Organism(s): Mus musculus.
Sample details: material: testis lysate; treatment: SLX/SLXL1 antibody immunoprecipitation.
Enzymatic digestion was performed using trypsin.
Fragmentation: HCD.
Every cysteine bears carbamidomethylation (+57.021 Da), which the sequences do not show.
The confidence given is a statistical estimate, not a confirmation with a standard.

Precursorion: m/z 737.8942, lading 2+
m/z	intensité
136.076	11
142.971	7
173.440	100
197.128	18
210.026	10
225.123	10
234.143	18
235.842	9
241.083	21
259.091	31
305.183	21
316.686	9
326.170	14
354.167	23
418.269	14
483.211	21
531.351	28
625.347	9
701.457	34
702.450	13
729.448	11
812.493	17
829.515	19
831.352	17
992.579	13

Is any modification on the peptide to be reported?
Yes: cyclisation to pyroglutamate on the N-terminus.

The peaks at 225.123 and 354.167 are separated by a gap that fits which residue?
Peak-to-peak difference 129.044; matches glutamate (E), residue mass 129.043.

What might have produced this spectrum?
(-17.03)-QLEEYQGILLASK (prob. 99%)

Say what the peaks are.
mz,ion
701.457,y7
259.091,internal EE
531.351,y5
354.167,b3
483.211,b4
305.183,y3
241.083,internal EE-H2O
829.515,y8
234.143,y2
197.128,a2
831.352,b7
812.493,y8-NH3
418.269,y4
326.170,a3
992.579,y9
136.076,imm(Y)
225.123,b2

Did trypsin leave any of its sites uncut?
None.